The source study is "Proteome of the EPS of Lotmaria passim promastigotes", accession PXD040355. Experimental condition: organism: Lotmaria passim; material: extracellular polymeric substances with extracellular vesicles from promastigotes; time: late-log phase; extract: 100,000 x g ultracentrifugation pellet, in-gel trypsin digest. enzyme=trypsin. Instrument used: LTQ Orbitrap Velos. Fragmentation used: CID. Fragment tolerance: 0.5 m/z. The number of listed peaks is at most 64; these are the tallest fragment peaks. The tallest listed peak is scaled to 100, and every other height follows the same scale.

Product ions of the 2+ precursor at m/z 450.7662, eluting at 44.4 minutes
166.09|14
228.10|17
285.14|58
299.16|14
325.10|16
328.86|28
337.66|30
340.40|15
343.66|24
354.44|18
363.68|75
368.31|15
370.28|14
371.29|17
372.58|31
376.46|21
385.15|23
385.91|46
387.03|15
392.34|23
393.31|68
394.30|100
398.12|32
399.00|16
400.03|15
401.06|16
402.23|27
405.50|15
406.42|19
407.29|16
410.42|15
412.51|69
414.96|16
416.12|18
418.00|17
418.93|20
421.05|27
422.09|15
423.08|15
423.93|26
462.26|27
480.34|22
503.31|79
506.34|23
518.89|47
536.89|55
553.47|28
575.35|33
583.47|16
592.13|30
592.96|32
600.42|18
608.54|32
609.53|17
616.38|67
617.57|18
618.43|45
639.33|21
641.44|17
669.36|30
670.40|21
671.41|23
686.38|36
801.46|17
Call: VGQLTNLR
Reliability: very likely, 95%
Modifications: none | Chemical formula: C38H69N13O12 | Theoretical neutral mass: 899.5189 Da | Precursor mass error: -1.1 ppm | Share of listed intensity explained: 16% | Measured neutral mass: 899.518 Da
Assignments:
166.09|14 unassigned
228.10|17 unassigned
285.14|58 b3
299.16|14 unassigned
325.10|16 unassigned
328.86|28 unassigned
337.66|30 unassigned
340.40|15 unassigned
343.66|24 unassigned
354.44|18 unassigned
363.68|75 unassigned
368.31|15 unassigned
370.28|14 unassigned
371.29|17 unassigned
372.58|31 unassigned
376.46|21 unassigned
385.15|23 unassigned
385.91|46 unassigned
387.03|15 unassigned
392.34|23 unassigned
393.31|68 unassigned
394.30|100 unassigned
398.12|32 b4
399.00|16 unassigned
400.03|15 unassigned
401.06|16 unassigned
402.23|27 y3
405.50|15 unassigned
406.42|19 unassigned
407.29|16 unassigned
410.42|15 unassigned
412.51|69 unassigned
414.96|16 unassigned
416.12|18 unassigned
418.00|17 unassigned
418.93|20 unassigned
421.05|27 unassigned
422.09|15 unassigned
423.08|15 unassigned
423.93|26 unassigned
462.26|27 unassigned
480.34|22 unassigned
503.31|79 y4
506.34|23 unassigned
518.89|47 unassigned
536.89|55 unassigned
553.47|28 unassigned
575.35|33 unassigned
583.47|16 unassigned
592.13|30 unassigned
592.96|32 unassigned
600.42|18 unassigned
608.54|32 unassigned
609.53|17 unassigned
616.38|67 y5
617.57|18 y5 M+1
618.43|45 unassigned
639.33|21 unassigned
641.44|17 unassigned
669.36|30 unassigned
670.40|21 unassigned
671.41|23 unassigned
686.38|36 unassigned
801.46|17 y7